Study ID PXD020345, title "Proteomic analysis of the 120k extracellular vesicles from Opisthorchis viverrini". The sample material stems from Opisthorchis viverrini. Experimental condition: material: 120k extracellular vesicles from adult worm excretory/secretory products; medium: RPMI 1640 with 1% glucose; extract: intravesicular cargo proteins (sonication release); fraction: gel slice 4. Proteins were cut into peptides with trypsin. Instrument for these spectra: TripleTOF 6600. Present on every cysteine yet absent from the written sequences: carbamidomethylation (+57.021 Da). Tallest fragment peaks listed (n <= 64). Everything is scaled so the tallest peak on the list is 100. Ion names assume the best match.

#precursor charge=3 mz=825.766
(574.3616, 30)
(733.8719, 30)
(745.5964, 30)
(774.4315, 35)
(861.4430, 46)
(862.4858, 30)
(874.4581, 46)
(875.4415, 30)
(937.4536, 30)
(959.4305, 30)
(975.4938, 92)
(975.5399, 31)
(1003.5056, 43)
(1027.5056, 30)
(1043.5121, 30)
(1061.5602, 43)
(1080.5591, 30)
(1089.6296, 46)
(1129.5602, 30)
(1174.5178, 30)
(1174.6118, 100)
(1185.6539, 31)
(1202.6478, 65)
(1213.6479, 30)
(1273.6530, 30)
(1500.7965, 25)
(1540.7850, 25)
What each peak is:
574.3616 y6
774.4315 y8
861.4430 y9
975.4938 y10
1202.6478 y12
874.4581 b7
1003.5056 b8
1174.6118 b10
1273.6530 b11
1500.7965 b13
1185.6539 y12-17
1027.5056 y20-17^2
1043.5121 b9-17
Top candidate: KIYQNVQEGNVNLNSAEGGILSK
Reliability: 0.90
PTMs: none; Elemental formula: C106H175N31O37; Matched intensity: 57%; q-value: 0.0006; From protein: Ras family protein (T265_12666, A0A075A1K0); Position in protein: 173-195; Organism: Opisthorchis viverrini; Precursor neutral mass: 2474.276 Da; Residues whose order the peaks leave open: K1-Q7, G9-N10, N12-L13, A16-E17, G18-K23